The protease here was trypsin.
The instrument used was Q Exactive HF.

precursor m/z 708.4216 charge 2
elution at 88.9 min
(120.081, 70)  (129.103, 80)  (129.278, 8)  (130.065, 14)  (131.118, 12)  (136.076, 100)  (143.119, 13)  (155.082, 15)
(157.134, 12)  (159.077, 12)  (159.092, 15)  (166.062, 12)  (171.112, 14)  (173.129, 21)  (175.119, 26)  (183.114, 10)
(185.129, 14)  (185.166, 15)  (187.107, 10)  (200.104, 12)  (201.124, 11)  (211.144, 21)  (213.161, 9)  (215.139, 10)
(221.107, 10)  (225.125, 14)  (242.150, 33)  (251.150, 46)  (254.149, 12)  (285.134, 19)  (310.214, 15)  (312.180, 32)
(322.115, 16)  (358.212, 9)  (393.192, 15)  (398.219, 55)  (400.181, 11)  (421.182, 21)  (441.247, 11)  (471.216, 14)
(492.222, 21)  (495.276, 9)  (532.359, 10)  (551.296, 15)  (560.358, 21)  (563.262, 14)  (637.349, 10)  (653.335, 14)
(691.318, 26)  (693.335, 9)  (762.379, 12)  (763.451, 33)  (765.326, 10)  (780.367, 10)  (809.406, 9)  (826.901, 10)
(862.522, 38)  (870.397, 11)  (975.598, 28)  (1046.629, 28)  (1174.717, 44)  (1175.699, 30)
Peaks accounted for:
- 175.119: y1 +R
- 551.296: y4 +QFT
- 763.451: y6 +LV
- 862.522: y7 +V
- 975.598: y8 +L
- 1046.629: y9 +A
- 1174.717: y10 +Q
- 242.150: b2 +LQ
- 441.247: b4 +QA
- 225.125: b2-NH3
- 120.081: imm. F
Rank 1: LQQALVLVQFTR - 99%
Chemical formula: C65H110N18O17
Calculated monoisotopic mass: 1414.8296 Da
Mass error: -0.7 ppm
Share of listed intensity explained: 27%
Bonds covered: 7 of 11
Observed mass: 1414.829 Da
Residues the ladder does not order: L1-Q2, L7-V8, Q9-T11